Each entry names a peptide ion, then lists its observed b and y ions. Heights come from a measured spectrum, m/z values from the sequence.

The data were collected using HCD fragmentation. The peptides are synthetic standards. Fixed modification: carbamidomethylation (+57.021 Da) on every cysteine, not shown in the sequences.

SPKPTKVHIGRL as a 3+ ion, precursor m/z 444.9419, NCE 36
• 595.367 → 1000 = y5
• 510.819 → 688 = y9++
• 458.309 → 668 = y4
• 694.436 → 566 = y6
• 157.097 → 556 = b3++
• 345.224 → 550 = y3
• 298.187 → 379 = y5++
• 923.578 → 282 = y8
• 822.531 → 273 = y7
• 185.092 → 214 = b2
• 462.293 → 212 = y8++
• 1020.631 → 202 = y9
• 411.769 → 163 = y7++
• 574.867 → 133 = y10++
• 313.187 → 113 = b3
• 347.722 → 90 = y6++
• 132.102 → 88 = y1
• 639.382 → 32 = b6

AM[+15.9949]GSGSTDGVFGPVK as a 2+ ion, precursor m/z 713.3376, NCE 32
• 1207.595 → 1000 = y13
• 547.324 → 559 = y5
• 400.255 → 497 = y4
• 219.080 → 463 = b2
• 703.414 → 387 = y7
• 1063.542 → 377 = y11
• 919.488 → 348 = y9
• 147.113 → 281 = y1
• 1006.520 → 268 = y10
• 343.234 → 250 = y3
• 1150.574 → 200 = y12
• 818.441 → 188 = y8
• 276.101 → 151 = b3
• 363.133 → 86 = b4
• 677.819 → 47 = y14++

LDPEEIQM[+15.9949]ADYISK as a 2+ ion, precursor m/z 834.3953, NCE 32
• 720.340 → 1000 = y12++
• 234.145 → 760 = y2
• 971.450 → 397 = y8
• 1084.534 → 345 = y9
• 1213.577 → 339 = y10
• 510.292 → 336 = y4
• 843.392 → 330 = y7
• 696.356 → 280 = y6
• 584.256 → 227 = b5
• 347.229 → 220 = y3
• 147.113 → 189 = y1
• 625.319 → 178 = y5
• 1342.620 → 131 = y11
• 229.118 → 123 = b2
• 697.340 → 110 = b6
• 1439.672 → 102 = y12
• 972.434 → 66 = b8
• 825.399 → 57 = b7
• 455.214 → 52 = b4
• 326.171 → 41 = b3
• 777.853 → 23 = y13++
• 1158.498 → 15 = b10

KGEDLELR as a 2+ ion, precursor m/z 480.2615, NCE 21
• 831.421 → 1000 = y7
• 288.203 → 506 = y2
• 672.320 → 394 = b6
• 530.330 → 205 = y4
• 430.193 → 140 = b4
• 774.399 → 120 = y6
• 645.357 → 115 = y5
• 175.119 → 65 = y1
• 785.404 → 59 = b7
• 417.246 → 42 = y3
• 315.166 → 35 = b3
• 186.124 → 34 = b2
• 543.277 → 11 = b5

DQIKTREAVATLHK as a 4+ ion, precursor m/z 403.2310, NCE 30
• 244.093 → 1000 = b2
• 471.754 → 905 = b8++
• 498.303 → 900 = y4
• 284.172 → 737 = y2
• 521.288 → 682 = b9++
• 397.256 → 615 = y3
• 569.341 → 559 = y5
• 563.322 → 443 = y10++
• 456.277 → 440 = y12+++
• 147.113 → 415 = y1
• 556.807 → 394 = b10++
• 285.174 → 291 = y5++
• 249.655 → 288 = y4++
• 418.582 → 256 = y11+++
• 627.370 → 231 = y11++
• 586.320 → 216 = b5
• 357.177 → 205 = b3
• 436.235 → 182 = b7++
• 371.714 → 119 = b6++
• 607.330 → 110 = b11++
• 375.884 → 86 = y10+++
• 405.223 → 83 = b11+++
• 488.604 → 81 = b13+++
• 942.500 → 57 = b8
• 142.589 → 29 = y2++

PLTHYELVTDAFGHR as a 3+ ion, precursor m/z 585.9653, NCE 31
• 803.379 → 1000 = y7
• 854.441 → 704 = b7
• 516.268 → 670 = y4
• 427.724 → 658 = b7++
• 702.332 → 565 = y6
• 369.199 → 504 = y3
• 371.182 → 447 = b6++
• 402.193 → 394 = y7++
• 741.357 → 354 = b6
• 953.509 → 251 = b8
• 211.144 → 242 = b2
• 585.295 → 233 = b10++
• 175.119 → 204 = y1
• 902.448 → 197 = y8
• 773.376 → 177 = y13++
• 477.258 → 153 = b8++
• 258.638 → 134 = y4++
• 294.156 → 126 = y5++
• 449.251 → 113 = b4
• 351.670 → 105 = y6++
• 612.314 → 100 = b5
• 527.782 → 89 = b9++
• 722.852 → 81 = y12++
• 722.859 → 81 = b13++
• 620.814 → 78 = b11++
• 1015.532 → 74 = y9
• 451.728 → 73 = y8++
• 312.192 → 66 = b3
• 694.348 → 66 = b12++
• 829.918 → 63 = y14++
• 1240.621 → 60 = b11
• 1169.584 → 58 = b10
• 654.323 → 48 = y11++
• 508.270 → 40 = y9++
• 306.661 → 37 = b5++

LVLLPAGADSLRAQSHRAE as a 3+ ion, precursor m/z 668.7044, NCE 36
• 783.393 → 1000 = y15++
• 213.160 → 498 = b2
• 326.244 → 228 = b3
• 577.805 → 202 = y10++
• 896.477 → 200 = y17++
• 734.866 → 138 = y14++
• 839.935 → 117 = y16++
• 699.348 → 117 = y13++
• 798.385 → 33 = y7
• 635.318 → 18 = y11++
• 599.290 → 16 = y5
• 512.258 → 16 = y4
• 727.348 → 16 = y6
• 670.837 → 16 = y12++
• 375.199 → 12 = y3
• 946.011 → 11 = y18++
• 439.328 → 10 = b4
• 534.289 → 9 = y9++
• 1154.603 → 4 = y10
• 477.747 → 3 = y8++
• 364.178 → 2 = y6++
• 148.060 → 1 = y1

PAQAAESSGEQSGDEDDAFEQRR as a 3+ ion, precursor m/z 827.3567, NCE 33
• 1056.939 → 1000 = y19++
• 1021.420 → 856 = y18++
• 956.899 → 810 = y17++
• 1092.457 → 799 = y20++
• 1156.487 → 434 = y21++
• 913.383 → 354 = y16++
• 806.427 → 309 = y6
• 297.156 → 308 = b3
• 368.193 → 285 = b4
• 368.198 → 285 = y5++
• 869.867 → 231 = y15++
• 169.097 → 230 = b2
• 583.265 → 206 = y9++
• 921.454 → 206 = y7
• 459.279 → 150 = y3
• 175.119 → 150 = y1

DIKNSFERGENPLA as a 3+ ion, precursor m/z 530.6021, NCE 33
• 645.807 → 1000 = b11++
• 588.786 → 147 = b10++
• 229.118 → 60 = b2
• 694.334 → 19 = b12++
• 471.256 → 15 = b4
• 300.192 → 14 = y3
• 558.288 → 11 = b5
• 203.139 → 9 = y2
• 524.265 → 9 = b9++
• 495.754 → 8 = b8++
• 357.213 → 7 = b3
• 1176.564 → 3 = b10
• 737.886 → 2 = y13++
• 681.344 → 2 = y12++
• 834.399 → 2 = b7
• 705.357 → 2 = b6
• 750.876 → 2 = b13++
• 353.182 → 1 = b6++

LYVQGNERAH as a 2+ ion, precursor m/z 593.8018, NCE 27
• 455.728 → 1000 = y8++
• 277.155 → 979 = b2
• 811.381 → 853 = y7
• 683.322 → 803 = y6
• 910.449 → 531 = y8
• 537.260 → 404 = y9++
• 1031.527 → 217 = b9
• 156.077 → 217 = y1
• 376.223 → 173 = b3
• 406.194 → 147 = y7++
• 626.300 → 99 = y5
• 383.215 → 98 = y3

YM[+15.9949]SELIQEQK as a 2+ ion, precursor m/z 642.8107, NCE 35
• 974.515 → 1000 = y8
• 311.106 → 657 = b2
• 532.273 → 585 = y4
• 645.357 → 473 = y5
• 275.171 → 381 = y2
• 147.113 → 372 = y1
• 758.441 → 369 = y6
• 404.214 → 313 = y3
• 887.483 → 195 = y7
• 527.181 → 120 = b4
• 398.138 → 117 = b3
• 640.265 → 70 = b5
• 1121.551 → 63 = y9
• 561.279 → 54 = y9++
• 753.349 → 39 = b6

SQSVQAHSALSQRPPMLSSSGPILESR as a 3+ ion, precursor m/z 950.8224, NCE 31
• 1057.057 → 1000 = y20++
• 1125.587 → 974 = y21++
• 945.500 → 936 = y9
• 1161.105 → 652 = y22++
• 1225.134 → 571 = y23++
• 1013.541 → 439 = y19++
• 921.481 → 420 = y17++
• 216.098 → 397 = b2
• 262.151 → 358 = y2
• 303.130 → 269 = b3
• 978.023 → 265 = y18++
• 1318.185 → 242 = y25++
• 738.353 → 199 = b7
• 735.885 → 179 = y14++
• 1470.762 → 174 = y14
• 813.935 → 161 = y15++
• 690.853 → 129 = b13++
• 1009.506 → 125 = b10
• 175.119 → 115 = y1
• 1274.669 → 115 = y24++
• 601.294 → 112 = b6
• 825.385 → 106 = b8
• 896.422 → 102 = b9
• 1032.532 → 102 = y10
• 877.965 → 91 = y16++
• 530.257 → 86 = b5
• 1117.553 → 78 = b22++
• 858.468 → 42 = y8
• 402.198 → 40 = b4
• 909.968 → 37 = b17++
• 1295.158 → 36 = b25++
• 853.426 → 32 = b16++
• 714.414 → 31 = y6
• 771.436 → 29 = y7